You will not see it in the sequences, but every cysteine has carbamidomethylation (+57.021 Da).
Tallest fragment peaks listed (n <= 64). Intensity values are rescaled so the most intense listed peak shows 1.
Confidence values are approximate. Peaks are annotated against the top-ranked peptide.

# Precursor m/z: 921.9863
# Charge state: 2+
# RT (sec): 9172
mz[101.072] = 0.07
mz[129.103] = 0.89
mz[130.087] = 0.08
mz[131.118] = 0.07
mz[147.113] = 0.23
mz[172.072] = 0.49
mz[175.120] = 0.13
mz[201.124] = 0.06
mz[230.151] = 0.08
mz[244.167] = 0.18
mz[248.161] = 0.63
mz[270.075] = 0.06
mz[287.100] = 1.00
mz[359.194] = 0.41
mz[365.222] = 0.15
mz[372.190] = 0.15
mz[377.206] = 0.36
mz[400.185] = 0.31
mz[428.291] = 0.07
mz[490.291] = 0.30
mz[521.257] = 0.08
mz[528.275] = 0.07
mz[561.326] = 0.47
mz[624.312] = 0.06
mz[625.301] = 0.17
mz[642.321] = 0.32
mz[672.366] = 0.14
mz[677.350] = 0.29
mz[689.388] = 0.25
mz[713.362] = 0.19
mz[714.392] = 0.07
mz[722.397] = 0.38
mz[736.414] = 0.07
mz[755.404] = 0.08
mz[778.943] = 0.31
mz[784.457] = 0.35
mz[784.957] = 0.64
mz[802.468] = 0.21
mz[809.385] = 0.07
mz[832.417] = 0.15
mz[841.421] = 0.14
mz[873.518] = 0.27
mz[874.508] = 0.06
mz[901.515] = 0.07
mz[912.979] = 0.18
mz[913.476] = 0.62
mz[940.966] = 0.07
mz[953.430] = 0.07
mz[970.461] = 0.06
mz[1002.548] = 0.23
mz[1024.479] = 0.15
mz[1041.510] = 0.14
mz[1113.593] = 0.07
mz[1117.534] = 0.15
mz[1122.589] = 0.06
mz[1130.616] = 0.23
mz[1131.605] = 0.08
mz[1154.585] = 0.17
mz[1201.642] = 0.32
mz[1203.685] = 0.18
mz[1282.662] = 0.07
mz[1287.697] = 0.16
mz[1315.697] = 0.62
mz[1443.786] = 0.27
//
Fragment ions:
147.113,y1
248.161,y2
377.206,y3
490.291,y4
561.326,y5
689.388,y6
802.468,y7
873.518,y8
1002.548,y9
1130.616,y10
1201.642,y11
1315.697,y12
1443.786,y13
722.397,y13++
778.943,y14++
172.072,b2
287.100,b3
400.185,b4
528.275,b5
642.321,b6
713.362,b7
841.421,b8
970.461,b9
1041.510,b10
521.257,b10++
1154.585,b11
1282.662,b12
677.350,b13++
129.103,y1-H2O
130.087,y1-NH3
230.151,y2-H2O
359.194,y3-H2O
672.366,y6-NH3
784.457,y7-H2O
1113.593,y10-NH3
270.075,b3-NH3
624.312,b6-H2O
625.301,b6-NH3
953.430,b9-NH3
1024.479,b10-NH3
372.190,a4
912.979,p-H2O++
913.476,p-NH3++
101.072,imm. Q
Proposed peptide: NGDIKNAQEALQAIETK (prob. 99%)
Elemental formula: C77H131N23O29; Monoisotopic mass: 1841.9483 Da; Precursor error: +5.3 ppm; Source protein: Exportin-T (XPOT, O43592); Residues: 312-328; Species: Homo sapiens; Measured neutral mass: 1841.958 Da

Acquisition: Taxonomy: Homo sapiens. Sample conditions: material: cell line; strain: PEO1. The proteins had been digested by trypsin. The spectra were recorded with HCD fragmentation.